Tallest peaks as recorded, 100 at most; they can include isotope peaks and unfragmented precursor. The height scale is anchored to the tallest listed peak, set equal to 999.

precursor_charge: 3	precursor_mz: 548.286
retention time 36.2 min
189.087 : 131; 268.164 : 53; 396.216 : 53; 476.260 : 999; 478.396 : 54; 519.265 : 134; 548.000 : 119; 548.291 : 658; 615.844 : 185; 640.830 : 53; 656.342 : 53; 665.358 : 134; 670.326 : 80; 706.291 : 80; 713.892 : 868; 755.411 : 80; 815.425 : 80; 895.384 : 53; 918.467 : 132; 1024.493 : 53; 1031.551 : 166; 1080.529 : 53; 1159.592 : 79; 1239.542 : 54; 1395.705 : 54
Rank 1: SEPVAQIYVHGDSLK (secure)
Chemical formula: C73H115N19O24 | Calculated monoisotopic mass: 1641.8362 Da | Share of listed intensity explained: 60% | Order taken from the database: S1-E2, V4-A5, H10-K15
Ion assignments:
- a2, 189.087
- internal PVA, 268.164
- y13^3+, 476.260
- y6, 656.342
- y12^2+, 665.358
- y13^2+, 713.892
- y7, 755.411
- y8, 918.467
- y9, 1031.551
- y10, 1159.592

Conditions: Biological source: Mus musculus. Recorded for this sample: time: adult. Digestion enzyme: trypsin. For these measurements the instrument was TripleTOF 5600.